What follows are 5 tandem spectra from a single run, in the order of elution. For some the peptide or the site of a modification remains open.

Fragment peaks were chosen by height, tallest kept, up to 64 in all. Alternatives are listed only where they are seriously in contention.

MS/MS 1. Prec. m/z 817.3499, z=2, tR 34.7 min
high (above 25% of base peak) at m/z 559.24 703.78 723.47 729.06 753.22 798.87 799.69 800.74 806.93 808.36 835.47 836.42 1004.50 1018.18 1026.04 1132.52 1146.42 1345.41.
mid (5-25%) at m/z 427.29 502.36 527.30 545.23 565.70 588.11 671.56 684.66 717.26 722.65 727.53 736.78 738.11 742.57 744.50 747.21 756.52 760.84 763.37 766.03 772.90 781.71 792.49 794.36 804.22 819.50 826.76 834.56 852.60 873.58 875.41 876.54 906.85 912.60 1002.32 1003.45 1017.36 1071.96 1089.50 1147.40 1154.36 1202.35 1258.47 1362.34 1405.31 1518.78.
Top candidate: unidentified

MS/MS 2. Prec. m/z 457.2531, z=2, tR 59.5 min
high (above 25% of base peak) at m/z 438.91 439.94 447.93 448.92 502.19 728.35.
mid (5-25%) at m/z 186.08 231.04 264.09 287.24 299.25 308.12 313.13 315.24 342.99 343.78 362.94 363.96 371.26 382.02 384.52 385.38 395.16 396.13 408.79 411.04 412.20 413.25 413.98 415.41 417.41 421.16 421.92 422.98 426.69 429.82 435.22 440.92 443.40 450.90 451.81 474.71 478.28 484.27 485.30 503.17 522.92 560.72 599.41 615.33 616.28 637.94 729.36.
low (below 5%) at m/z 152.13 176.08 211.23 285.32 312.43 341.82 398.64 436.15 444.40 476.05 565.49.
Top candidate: GQLLPQ(+0.98)EK (0.90)
Modified residues: deamidation on Q6 | Protein's organism: Mus musculus
Matched peaks: 502.19 is y4; 615.33 is y5; 728.35 is y6; 186.08 is b2; 412.20 is b4; 484.27 is y4-H2O; 395.16 is b4-NH3; 299.25 is b3 or y5-H2O(2+); 447.93 is precursor-H2O(2+); 503.17 is y4+i; 616.28 is y5+i; 729.36 is y6+i

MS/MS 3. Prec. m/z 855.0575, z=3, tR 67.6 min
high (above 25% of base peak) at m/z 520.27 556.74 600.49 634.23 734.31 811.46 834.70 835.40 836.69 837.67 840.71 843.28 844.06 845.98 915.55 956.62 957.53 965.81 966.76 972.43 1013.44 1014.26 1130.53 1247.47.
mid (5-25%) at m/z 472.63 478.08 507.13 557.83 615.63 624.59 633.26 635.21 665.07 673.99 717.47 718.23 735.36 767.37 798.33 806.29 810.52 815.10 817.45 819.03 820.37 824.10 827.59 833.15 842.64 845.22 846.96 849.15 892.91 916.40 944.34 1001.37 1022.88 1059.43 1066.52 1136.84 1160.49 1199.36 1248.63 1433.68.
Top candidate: M(+15.99)SGE(-18.01)C(+57.02)APNVSVSVSTSHTTISGGGSR (0.75) or M(+15.99)S(-18.01)GEC(+57.02)APNVSVSVSTSHTTISGGGSR (0.05)
Too few site-determining ions to place the modification firmly.
Matched peaks, taking the likeliest candidate: 520.27 is y6; 633.26 is y7; 734.31 is y8; 835.40 is y9; 972.43 is y10; 1059.43 is y11; 1160.49 is y12; 1247.47 is y13; 624.59 is y13(2+); 673.99 is y14(2+); 1433.68 is y15; 717.47 is y15(2+); 767.37 is y16(2+); 810.52 is y17(2+); 1136.84 is y23(2+); 806.29 is y25(3+); 634.23 is b6; 944.34 is b9; 1130.53 is b11; 915.55 is b18(2+); 965.81 is b19(2+) or y20(2+); 1013.44 is b20-H2O(2+) or b10-H2O; 849.15 is precursor-H2O(3+); 635.21 is b6+i; 735.36 is y8+i; 1248.63 is y13+i

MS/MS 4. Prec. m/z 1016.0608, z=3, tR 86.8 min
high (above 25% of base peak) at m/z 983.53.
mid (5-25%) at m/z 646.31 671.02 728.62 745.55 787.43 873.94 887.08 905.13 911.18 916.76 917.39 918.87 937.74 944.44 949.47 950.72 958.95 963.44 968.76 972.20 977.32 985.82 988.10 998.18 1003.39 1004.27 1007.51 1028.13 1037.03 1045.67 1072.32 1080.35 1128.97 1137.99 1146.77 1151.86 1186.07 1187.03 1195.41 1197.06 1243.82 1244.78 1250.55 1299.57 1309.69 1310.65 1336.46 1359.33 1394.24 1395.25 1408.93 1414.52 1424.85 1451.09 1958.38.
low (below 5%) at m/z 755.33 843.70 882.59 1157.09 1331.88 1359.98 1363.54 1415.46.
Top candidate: VTETEDDS(+79.97)DSDSDDDEDDVHVTIGDIK (0.85) or VTETEDDSDS(+79.97)DSDDDEDDVHVTIGDIK (0.05) or VTET(+79.97)EDDSDSDSDDDEDDVHVTIGDIK (0.05)
Too few site-determining ions to place the modification firmly.
Modified residues: phosphorylation on S8 | Protein's organism: Mus musculus
Matched peaks, taking the likeliest candidate: 646.31 is y6; 745.55 is y7; 882.59 is y8; 671.02 is y12(2+); 843.70 is y15(2+); 887.08 is y16(2+); 944.44 is y17(2+); 988.10 is y18(2+); 1045.67 is y19(2+); 1128.97 is y20(2+); 1243.82 is y22(2+); 1359.33 is y24(2+); 949.47 is y25(3+); 1072.32 is b9; 1336.46 is b24(2+); 1394.24 is b25(2+); 1414.52 is y25-H2O(2+); 787.43 is b14-H2O(2+); 983.53 is precursor-H3PO4(3+)

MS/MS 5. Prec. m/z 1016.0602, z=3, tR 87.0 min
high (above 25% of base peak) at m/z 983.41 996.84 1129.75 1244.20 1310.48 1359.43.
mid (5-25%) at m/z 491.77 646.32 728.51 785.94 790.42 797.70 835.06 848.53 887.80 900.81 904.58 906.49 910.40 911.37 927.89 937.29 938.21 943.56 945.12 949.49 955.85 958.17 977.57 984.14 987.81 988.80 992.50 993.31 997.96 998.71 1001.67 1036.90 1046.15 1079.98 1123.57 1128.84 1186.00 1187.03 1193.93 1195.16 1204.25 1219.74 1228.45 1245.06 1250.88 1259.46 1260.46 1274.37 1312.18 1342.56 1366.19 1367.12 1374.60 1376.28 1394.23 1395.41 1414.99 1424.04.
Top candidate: VTETEDDS(+79.97)DSDSDDDEDDVHVTIGDIK (0.65) or VTETEDDSDS(+79.97)DSDDDEDDVHVTIGDIK (0.20) or VTETEDDSDSDS(+79.97)DDDEDDVHVTIGDIK (0.10)
Too few site-determining ions to place the modification firmly.
Protein's organism: Mus musculus
Matched peaks, taking the likeliest candidate: 646.32 is y6; 785.94 is y14(2+); 987.81 is y18(2+); 1128.84 is y20(2+); 1244.20 is y22(2+); 1359.43 is y24(2+); 790.42 is b7; 1274.37 is b11; 1394.23 is b25(2+); 1195.16 is y22-H3PO4(2+); 728.51 is y13(2+) or y7-NH3; 1259.46 is y23-H3PO4(2+) or b23-H3PO4(2+); 983.41 is precursor-H3PO4(3+)

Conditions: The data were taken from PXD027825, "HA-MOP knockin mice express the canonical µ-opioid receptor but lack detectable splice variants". Material from Mus musculus was analysed. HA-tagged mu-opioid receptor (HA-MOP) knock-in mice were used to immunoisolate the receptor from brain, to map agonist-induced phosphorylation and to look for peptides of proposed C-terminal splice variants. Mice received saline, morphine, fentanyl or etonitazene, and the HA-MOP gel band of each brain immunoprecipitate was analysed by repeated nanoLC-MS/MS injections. The sample: material: brain HA immunoprecipitate, HA-MOP gel band; genotype: HA-MOP knock-in (HA-tagged Oprm1); treatment: fentanyl; dose: 300 µg/kg i.p; time: 15 min; extract: anti-HA immunoprecipitation, in-gel tryptic digest. Proteolysis: trypsin. Acquisition details: instrument LTQ Orbitrap Velos, fragmentation CID. Low-resolution MS/MS; allow 0.5 m/z on fragment masses.